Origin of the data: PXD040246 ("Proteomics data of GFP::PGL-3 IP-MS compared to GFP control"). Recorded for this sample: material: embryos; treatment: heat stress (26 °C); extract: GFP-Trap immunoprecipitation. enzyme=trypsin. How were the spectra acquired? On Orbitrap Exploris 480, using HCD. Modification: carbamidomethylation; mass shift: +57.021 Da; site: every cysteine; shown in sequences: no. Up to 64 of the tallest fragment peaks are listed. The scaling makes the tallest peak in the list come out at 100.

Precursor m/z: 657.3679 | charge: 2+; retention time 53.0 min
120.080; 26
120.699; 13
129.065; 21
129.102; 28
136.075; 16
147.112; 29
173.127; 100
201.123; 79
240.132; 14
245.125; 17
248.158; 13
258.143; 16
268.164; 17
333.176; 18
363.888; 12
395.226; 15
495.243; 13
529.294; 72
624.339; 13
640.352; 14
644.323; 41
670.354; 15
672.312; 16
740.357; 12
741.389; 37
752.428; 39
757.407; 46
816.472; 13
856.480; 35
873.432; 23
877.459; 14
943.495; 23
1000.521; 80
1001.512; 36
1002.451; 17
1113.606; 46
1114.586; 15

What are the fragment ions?
147.112 -> y1 +K, 333.176 -> y3 +AD, 529.294 -> y5 +PV, 644.323 -> y6 +D, 757.407 -> y7 +L, 856.480 -> y8 +V, 943.495 -> y9 +S, 1000.521 -> y10 +G, 1113.606 -> y11 +L, 201.123 -> b2 +SL, 129.102 -> y1-H2O, 173.127 -> a2, 240.132 -> int. LGS-H2O, 258.143 -> int. LGS, 268.164 -> int. PVA

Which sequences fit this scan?
SLLGSVLDPVADK, very strong, 99%

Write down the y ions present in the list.
y1, y3, y5, y6, y7, y8, y9, y10 and y11.